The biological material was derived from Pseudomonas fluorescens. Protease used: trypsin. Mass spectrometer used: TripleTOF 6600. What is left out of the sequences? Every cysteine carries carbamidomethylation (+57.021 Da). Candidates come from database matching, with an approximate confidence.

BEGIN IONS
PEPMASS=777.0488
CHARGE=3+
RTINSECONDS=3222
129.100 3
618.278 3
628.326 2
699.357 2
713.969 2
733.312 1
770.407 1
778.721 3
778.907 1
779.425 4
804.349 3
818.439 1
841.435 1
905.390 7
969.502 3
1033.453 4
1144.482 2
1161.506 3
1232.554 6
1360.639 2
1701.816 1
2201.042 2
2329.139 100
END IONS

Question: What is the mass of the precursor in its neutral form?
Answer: By the relation M = (m/z − 1.00728) × 3, M is 2328.125 Da.

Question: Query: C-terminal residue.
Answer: The residue is arginine (R).

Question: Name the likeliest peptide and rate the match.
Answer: KADEALAAAQKAQQTADEANER
Est. probability: 0.99
Next best: nothing close

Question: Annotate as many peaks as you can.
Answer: y5 (618.278), y6 (733.312), y7 (804.349), y8 (905.390), y9 (1033.453), y10 (1161.506), y11 (1232.554), y12 (1360.639), y16 (1701.816), y21 (2201.042), b6 (628.326), b7 (699.357), b8 (770.407), b9 (841.435), b10 (969.502), y10-NH3 (1144.482), precursor (2329.139)

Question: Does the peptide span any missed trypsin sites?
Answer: 2 missed, following K1 and K11.

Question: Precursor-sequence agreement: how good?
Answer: Theory gives m/z 777.0508; the error is then -2.6 ppm.

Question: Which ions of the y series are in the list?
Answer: y5, y6, y7, y8, y9, y10, y11, y12, y16 and y21.

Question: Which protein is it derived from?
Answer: Major outer membrane lipoprotein (PS880_03445, A0A5E7M003), residues 77 to 98 (shared; other genes: 5).